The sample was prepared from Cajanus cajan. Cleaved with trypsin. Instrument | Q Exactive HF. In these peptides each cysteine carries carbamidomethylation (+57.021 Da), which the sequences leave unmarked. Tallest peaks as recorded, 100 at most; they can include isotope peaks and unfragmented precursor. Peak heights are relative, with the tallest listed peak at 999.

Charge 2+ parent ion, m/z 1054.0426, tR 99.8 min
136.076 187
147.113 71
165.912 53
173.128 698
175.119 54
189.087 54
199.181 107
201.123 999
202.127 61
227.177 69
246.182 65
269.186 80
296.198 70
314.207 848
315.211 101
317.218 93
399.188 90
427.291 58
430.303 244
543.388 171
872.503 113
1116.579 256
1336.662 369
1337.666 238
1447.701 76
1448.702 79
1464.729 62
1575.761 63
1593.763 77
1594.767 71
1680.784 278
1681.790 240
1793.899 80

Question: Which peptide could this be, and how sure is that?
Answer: TVLLSEQGYEDAEEILAVK
Reliability: near certain, 99%
Could also be: none found

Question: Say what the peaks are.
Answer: 201.123 [b(2)] | 314.207 [b(3)] | 173.128 [a(2)] | 1336.662 [y(12)] | 1680.784 [y(15)] | 1116.579 [y(10)] | 430.303 [y(4)] | 1681.790 [y(15) iso1] | 1337.666 [y(12) iso1] | 136.076 [immonium Y] | 543.388 [y(5)] | 872.503 [y(8)] | 199.181 [internal LL-CO] | 315.211 [b(3) iso1] | 317.218 [y(3)] | 1448.702 [y(13)-NH3 iso1] | 1593.763 [y(14)] | 1447.701 [y(13)-NH3] | 147.113 [y(1)] | 1594.767 [y(14) iso1] | 296.198 [b(3)-H2O] | 227.177 [internal LL] | 246.182 [y(2)] | 1575.761 [y(14)-H2O] | 1464.729 [y(13)] | 202.127 [b(2) iso1] | 427.291 [b(4)]

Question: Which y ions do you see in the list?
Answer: y1, y2, y3, y4, y5, y8, y10, y12, y13, y14 and y15.